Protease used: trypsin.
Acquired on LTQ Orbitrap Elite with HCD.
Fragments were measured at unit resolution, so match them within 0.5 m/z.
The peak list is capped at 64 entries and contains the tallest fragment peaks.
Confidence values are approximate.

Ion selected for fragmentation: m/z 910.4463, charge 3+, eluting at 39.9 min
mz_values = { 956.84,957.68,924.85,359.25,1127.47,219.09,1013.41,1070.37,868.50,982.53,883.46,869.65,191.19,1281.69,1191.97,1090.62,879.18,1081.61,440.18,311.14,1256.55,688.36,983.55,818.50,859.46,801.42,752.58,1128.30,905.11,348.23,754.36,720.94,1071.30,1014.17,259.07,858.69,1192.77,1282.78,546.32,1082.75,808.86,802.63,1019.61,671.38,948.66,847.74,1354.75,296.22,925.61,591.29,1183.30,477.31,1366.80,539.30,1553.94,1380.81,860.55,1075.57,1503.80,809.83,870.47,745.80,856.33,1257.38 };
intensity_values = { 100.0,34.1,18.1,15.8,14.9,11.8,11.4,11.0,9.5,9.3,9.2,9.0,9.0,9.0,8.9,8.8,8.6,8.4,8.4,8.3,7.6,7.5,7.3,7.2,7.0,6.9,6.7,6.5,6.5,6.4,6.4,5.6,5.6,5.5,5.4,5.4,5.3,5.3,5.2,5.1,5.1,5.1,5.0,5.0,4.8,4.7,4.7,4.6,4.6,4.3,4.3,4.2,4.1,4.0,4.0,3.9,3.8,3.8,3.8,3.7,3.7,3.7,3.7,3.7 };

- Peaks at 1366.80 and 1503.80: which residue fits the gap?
  The distance between the peaks is 137.00, which fits the residue mass of histidine (H), 137.06.

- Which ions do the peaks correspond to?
  a2 = 191.19, b2 = 219.09, b3 = 348.23, y3 = 359.25, b4 = 477.31, b5 = 591.29, b6-NH3 = 688.36, y13++ = 752.58, b7-NH3 = 801.42, y14++ = 808.86, b7 = 818.50, y15++ = 858.69, y7-H2O = 859.46, y17++ = 956.84, y18++ = 1013.41, y19++ = 1070.37, y9 = 1075.57, y20++ = 1127.47, y21++ = 1191.97, y12 = 1366.80, y13 = 1503.80

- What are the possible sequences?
  * FAEENNIPVVIHGM[Oxidation]SPTQYNLPDK, 99%

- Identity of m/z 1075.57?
  Assignment for m/z 1075.57: y9, i.e. the last 9 residues (PTQYNLPDK), charge 1+.

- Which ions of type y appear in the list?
  y3, y9, y12, y13, y14, y15, y17, y18, y19, y20 and y21.

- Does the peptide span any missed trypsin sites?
  There are none.

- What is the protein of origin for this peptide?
  Asparagine synthetase domain-containing protein (Ccel_0984, B8I986, Ruminiclostridium cellulolyticum), residues 133 to 156.